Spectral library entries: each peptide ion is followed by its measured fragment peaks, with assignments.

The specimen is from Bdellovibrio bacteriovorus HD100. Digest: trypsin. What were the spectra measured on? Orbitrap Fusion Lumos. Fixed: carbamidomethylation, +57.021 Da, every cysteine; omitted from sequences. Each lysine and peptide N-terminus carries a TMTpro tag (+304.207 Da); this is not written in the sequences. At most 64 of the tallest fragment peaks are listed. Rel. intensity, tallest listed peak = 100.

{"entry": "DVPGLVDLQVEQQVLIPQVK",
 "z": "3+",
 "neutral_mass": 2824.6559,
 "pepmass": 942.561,
 "ms2": [[186.357, 5], [201.123, 4, "internal DL-CO"], [226.118, 4, "internal PQ"], [226.812, 21], [226.828, 49], [229.117, 4, "internal DL"], [240.098, 6], [242.151, 3, "internal LQ"], [274.288, 3], [357.177, 10, "internal DLQ"], [388.253, 9, "y4++"], [393.738, 16], [420.242, 8, "b1"], [443.276, 5], [451.319, 17, "y1"], [456.246, 4, "internal VDLQ"], [482.262, 8, "internal PGLVD"], [485.233, 4, "internal QVEQ"], [500.785, 14], [519.310, 28, "b2"], [550.389, 15, "y2"], [557.327, 8], [598.326, 5], [598.384, 4], [670.892, 8], [673.379, 5, "b4"], [678.445, 4, "y3"], [745.417, 5], [775.499, 100, "y4"], [786.471, 20, "b5"], [863.470, 8], [885.531, 23, "b6"], [888.584, 13, "y5"], [913.512, 4], [1000.565, 26, "b7"], [1100.738, 4, "y7"], [1113.645, 15, "b8"], [1241.710, 14, "b9"], [1340.773, 10, "b10"], [1470.831, 4], [2428.734, 4]]}
Conf.: high, 99%

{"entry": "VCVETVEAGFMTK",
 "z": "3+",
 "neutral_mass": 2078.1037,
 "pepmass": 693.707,
 "ms2": [[120.081, 26, "imm F"], [201.123, 6, "internal TV"], [213.086, 10], [226.819, 42], [229.117, 13, "internal VE"], [230.169, 4], [233.180, 6], [251.121, 7], [258.108, 4, "internal EAG"], [276.134, 5, "internal AGF"], [282.660, 15], [300.155, 5, "internal VEA"], [305.213, 11, "cleaved tag"], [312.154, 9, "internal VET-H2O"], [330.165, 6, "internal VET"], [332.193, 17], [333.201, 4, "y3-H2O++"], [388.287, 7], [396.715, 14], [404.282, 21, "b1"], [438.233, 66], [447.239, 33], [451.319, 72, "y1"], [473.770, 12], [487.767, 50], [496.773, 11], [534.357, 5, "y2-H2O"], [552.286, 9], [552.367, 100, "y2"], [561.297, 14], [564.312, 47, "b2"], [580.338, 4], [625.326, 4], [635.384, 5, "a3"], [663.380, 56, "b3"], [683.406, 61, "y3"], [727.410, 5], [745.470, 5], [764.424, 5, "a4"], [792.422, 57, "b4"], [830.472, 19, "y4"], [860.400, 8], [875.458, 65, "b5-H2O"], [887.499, 27, "y5"], [893.470, 60, "b5"], [958.536, 11, "y6"], [974.531, 8, "b6-H2O"], [992.538, 18, "b6"], [1087.576, 6, "y7"], [1121.581, 12, "b7"], [1231.645, 3], [1249.642, 9, "b9"], [1806.994, 3]]}
Conf.: high, 99%

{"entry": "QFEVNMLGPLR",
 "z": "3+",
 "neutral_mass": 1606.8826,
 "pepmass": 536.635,
 "ms2": [[120.080, 26, "imm F"], [149.044, 8], [167.055, 12], [175.118, 16, "y1"], [183.112, 5], [214.118, 7, "internal VN"], [218.095, 5], [226.822, 20], [239.094, 5], [240.094, 5], [268.164, 8, "internal LGP"], [277.118, 7, "internal FE"], [281.050, 13], [299.061, 58], [300.061, 65], [305.213, 7, "cleaved tag"], [322.240, 4], [344.976, 7], [345.976, 11], [355.195, 4], [359.027, 8], [360.027, 14], [368.228, 11, "y3-NH3"], [385.254, 12, "y3"], [405.277, 7, "a1"], [415.035, 14], [416.036, 41], [425.249, 20, "y4-NH3"], [433.272, 86, "b1"], [442.276, 100, "y4"], [451.320, 3], [504.105, 6], [527.268, 3], [538.333, 6, "y5-NH3"], [552.347, 10, "a2"], [555.359, 63, "y5"], [563.315, 7, "b2-NH3"], [580.340, 58, "b2"], [635.386, 2], [681.387, 12, "a3"], [686.332, 2], [686.400, 23, "y6"], [692.359, 2, "b3-NH3"], [696.385, 2], [697.385, 2], [708.379, 2], [709.382, 93, "b3"], [745.381, 2], [769.397, 2], [780.458, 6, "a4"], [783.414, 8, "y7-NH3"], [800.441, 35, "y7"], [808.450, 22, "b4"], [811.414, 4], [882.484, 4, "y8-NH3"], [894.501, 3, "a5"], [899.509, 9, "y8"], [905.484, 2], [922.493, 25, "b5"], [948.507, 2], [949.511, 3], [1011.546, 1], [1012.526, 1], [1053.530, 2, "b6"]]}
Conf.: high, 99%